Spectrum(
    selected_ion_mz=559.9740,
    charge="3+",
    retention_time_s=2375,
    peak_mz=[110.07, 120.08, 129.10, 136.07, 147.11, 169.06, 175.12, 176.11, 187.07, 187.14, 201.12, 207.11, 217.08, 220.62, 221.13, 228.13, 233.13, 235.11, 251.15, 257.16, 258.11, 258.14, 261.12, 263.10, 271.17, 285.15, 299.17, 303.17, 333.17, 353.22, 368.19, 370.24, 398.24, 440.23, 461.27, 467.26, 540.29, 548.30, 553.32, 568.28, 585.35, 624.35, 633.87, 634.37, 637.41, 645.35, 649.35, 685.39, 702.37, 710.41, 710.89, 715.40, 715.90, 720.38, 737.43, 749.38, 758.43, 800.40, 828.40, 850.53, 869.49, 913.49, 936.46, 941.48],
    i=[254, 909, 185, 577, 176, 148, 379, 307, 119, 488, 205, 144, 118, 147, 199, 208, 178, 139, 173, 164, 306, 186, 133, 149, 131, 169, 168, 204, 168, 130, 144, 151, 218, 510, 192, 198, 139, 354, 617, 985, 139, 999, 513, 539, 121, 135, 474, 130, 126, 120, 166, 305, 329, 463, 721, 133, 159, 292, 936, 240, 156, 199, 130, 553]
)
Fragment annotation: {"y1": 175.12, "y2": 303.17, "y3": 440.23, "y3^2+": 220.62, "y4": 553.32, "y5": 624.35, "y6": 737.43, "b4": 568.28, "b5^2+": 333.17, "b6": 828.40, "b7": 941.48, "a4": 540.29, "a6": 800.40, "a7": 913.49, "internal YP-CO": 233.13, "internal IH": 251.15, "internal YP": 261.12, "Imm-H": 110.07, "Imm-F": 120.08, "Imm-Y": 136.07}
Best candidate: RFTYPYLLAIHQR
Reliability: almost certain, 99%
Mass error: -8.9 ppm | From protein: Zinc finger protein 785 (ZNF785, A8K8V0) | Position in protein: 264-276 | Measured neutral mass: 1676.900 Da | Order taken from the database: R1-Y4

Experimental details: Material from Homo sapiens was analysed. Fragmentation was done with HCD.